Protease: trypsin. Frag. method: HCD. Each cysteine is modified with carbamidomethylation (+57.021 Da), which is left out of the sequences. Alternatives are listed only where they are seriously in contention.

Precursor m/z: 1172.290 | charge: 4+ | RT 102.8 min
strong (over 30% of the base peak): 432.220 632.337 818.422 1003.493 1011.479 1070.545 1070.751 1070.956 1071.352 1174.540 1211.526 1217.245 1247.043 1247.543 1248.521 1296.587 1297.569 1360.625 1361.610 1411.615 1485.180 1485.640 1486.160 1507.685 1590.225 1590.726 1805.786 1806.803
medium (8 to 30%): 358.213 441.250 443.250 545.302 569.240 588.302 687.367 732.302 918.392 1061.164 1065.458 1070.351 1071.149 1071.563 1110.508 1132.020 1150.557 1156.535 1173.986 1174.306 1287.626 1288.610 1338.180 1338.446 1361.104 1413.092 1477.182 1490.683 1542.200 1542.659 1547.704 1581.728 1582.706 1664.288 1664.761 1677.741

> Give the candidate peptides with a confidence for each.
LVETPCPDVYWFPIFTEVACDELVEEMEHFGQWSLGNNK - 0.99

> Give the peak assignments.
358.213 int(FPI) | 432.220 y4+ | 443.250 b4+ | 545.302 y5+ | 569.240 int(PCPDV) | 588.302 int(PIFTE) | 632.337 y6+ | 687.367 int(PIFTEV) | 732.302 int(PCPDVY) | 818.422 y7+ | 1003.493 y9+ | 1011.479 b9+ | 1150.557 y10+ | 1156.535 b10-H2O+ | 1174.540 b10+ | 1211.526 y20++ | 1247.043 y21++ | 1247.543 y21++ M+1 | 1287.626 y11+ | 1296.587 y22++ | 1360.625 b11+ | 1361.104 y23++ | 1411.615 y24++ | 1485.180 y25++ | 1507.685 b12+ | 1547.704 y13+ | 1581.728 y27-NH3++ | 1590.225 y27++ | 1590.726 y27++ M+1 | 1805.786 y15+ | 1806.803 y15+ M+1

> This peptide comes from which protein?
Procollagen-lysine,2-oxoglutarate 5-dioxygenase 1 (PLOD1, Q02809), residues 547 to 585.

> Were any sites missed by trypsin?
Missed cleavages: none.

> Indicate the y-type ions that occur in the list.
y4, y5, y6, y7, y9, y10, y11, y13, y15, y20, y21, y22, y23, y24, y25 and y27.

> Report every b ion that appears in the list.
b4, b9, b10, b11 and b12.